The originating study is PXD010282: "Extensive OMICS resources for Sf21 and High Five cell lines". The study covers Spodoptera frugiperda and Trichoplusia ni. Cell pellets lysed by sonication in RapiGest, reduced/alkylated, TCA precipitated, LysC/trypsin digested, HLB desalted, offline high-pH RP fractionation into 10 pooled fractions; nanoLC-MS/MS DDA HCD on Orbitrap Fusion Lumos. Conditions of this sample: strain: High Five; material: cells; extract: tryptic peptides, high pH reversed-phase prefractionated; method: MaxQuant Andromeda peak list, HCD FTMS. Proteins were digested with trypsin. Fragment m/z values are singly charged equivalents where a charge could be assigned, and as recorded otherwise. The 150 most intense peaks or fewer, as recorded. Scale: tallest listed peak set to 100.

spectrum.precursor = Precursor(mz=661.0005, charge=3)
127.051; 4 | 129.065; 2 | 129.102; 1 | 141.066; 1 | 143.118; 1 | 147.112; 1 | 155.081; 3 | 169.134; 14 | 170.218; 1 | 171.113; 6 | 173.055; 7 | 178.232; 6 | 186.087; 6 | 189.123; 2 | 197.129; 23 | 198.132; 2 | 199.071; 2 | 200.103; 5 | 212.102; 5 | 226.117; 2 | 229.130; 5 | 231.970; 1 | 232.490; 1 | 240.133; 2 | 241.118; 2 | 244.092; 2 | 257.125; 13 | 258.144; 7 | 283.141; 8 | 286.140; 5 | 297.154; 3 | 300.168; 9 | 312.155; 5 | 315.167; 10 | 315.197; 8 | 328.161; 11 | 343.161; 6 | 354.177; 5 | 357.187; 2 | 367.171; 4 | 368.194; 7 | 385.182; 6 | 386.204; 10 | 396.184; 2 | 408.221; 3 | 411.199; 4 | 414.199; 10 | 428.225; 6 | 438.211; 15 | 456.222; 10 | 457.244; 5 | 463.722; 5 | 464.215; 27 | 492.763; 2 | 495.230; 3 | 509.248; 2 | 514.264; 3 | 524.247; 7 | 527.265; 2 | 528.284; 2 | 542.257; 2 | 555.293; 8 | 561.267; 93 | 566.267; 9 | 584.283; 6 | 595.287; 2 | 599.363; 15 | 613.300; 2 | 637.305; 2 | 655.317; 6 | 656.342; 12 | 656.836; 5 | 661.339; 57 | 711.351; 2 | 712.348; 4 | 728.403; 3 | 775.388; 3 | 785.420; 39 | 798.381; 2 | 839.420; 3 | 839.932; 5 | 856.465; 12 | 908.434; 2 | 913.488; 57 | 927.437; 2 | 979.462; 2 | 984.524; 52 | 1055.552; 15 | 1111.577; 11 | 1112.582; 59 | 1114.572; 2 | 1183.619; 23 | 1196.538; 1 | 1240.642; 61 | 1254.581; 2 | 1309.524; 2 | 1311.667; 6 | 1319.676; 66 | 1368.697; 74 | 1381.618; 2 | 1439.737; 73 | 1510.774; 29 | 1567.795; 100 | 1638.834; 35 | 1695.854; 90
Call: N(deam)GLGAGAAGAGAGAAGAGEGARPAK
Match confidence: good, 95%
Modified residues: deamidation on N1
Formula: C80H133N29O30
Intensity explained: 64%
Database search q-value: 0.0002
Measured neutral mass: 1979.980 Da
Peak annotations: 129.065 is int GA, 129.102 is y1-H2O+, 143.118 is int GL-CO, 147.112 is y1+, 171.113 is int GL, 173.055 is b2+, 186.087 is int GAG, 200.103 is int AGA, 244.092 is int GEG, 257.125 is int GAGA, 258.144 is a3+, 286.140 is b3+, 315.167 is a4+, 343.161 is b4+, 386.204 is a5+, 396.184 is b5-H2O+, 414.199 is b5+, 457.244 is y10++, 492.763 is y11++, 514.264 is a7+, 524.247 is b7-H2O+, 528.284 is y12++, 542.257 is b7+, 595.287 is b8-H2O+, 599.363 is y6+, 613.300 is b8+, 656.342 is y16++, 728.403 is y7+, 775.388 is y20-H2O++, 785.420 is y8+, 798.381 is b11+, 839.420 is y22-H2O++, 856.465 is y9+, 913.488 is y10+, 979.462 is b14-H2O+, 984.524 is y11+, 1055.552 is y12+, 1112.582 is y13+, 1183.619 is y14+, 1240.642 is y15+, 1311.667 is y16+, 1368.697 is y17+, 1439.737 is y18+, 1510.774 is y19+, 1567.795 is y20+, 1638.834 is y21+, 1695.854 is y22+